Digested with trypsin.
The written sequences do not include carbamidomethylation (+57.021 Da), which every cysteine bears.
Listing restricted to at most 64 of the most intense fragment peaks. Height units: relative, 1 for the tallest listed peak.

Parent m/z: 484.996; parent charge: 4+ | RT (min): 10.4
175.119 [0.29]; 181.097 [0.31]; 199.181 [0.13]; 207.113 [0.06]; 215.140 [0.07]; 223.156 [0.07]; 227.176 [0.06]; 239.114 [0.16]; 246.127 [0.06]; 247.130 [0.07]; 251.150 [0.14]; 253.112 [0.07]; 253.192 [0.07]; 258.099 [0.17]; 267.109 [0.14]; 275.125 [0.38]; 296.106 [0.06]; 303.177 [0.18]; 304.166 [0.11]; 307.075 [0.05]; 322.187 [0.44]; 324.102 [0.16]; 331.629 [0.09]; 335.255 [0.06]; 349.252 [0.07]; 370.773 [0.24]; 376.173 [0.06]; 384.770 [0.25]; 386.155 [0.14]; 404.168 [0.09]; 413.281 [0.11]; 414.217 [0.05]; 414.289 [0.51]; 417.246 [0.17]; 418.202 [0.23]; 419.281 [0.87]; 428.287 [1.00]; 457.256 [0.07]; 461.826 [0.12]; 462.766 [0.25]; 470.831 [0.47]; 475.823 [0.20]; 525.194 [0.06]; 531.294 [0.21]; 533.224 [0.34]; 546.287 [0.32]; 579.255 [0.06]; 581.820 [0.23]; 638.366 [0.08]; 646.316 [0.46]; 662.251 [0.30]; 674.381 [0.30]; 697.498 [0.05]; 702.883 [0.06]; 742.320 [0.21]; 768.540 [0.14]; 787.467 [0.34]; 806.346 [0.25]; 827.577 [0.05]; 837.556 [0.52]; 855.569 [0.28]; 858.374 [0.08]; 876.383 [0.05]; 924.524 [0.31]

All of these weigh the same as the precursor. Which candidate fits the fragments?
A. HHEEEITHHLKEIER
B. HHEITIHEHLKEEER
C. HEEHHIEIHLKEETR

A (HHEEEITHHLKEIER).

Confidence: 0.99
Assigned peaks: 175.119 = y1 | 417.246 = y3 | 546.287 = y4 | 674.381 = y5 | 787.467 = y6 | 924.524 = y7 | 462.766 = y7 2+ | 531.294 = y8 2+ | 581.820 = y9 2+ | 638.366 = y10 2+ | 702.883 = y11 2+ | 275.125 = b2 | 404.168 = b3 | 267.109 = b4 2+ | 662.251 = b5 | 331.629 = b5 2+ | 876.383 = b7 | 386.155 = b3-H2O | 858.374 = b7-H2O | 247.130 = a2 | 376.173 = a3 | 525.194 = internal HEEE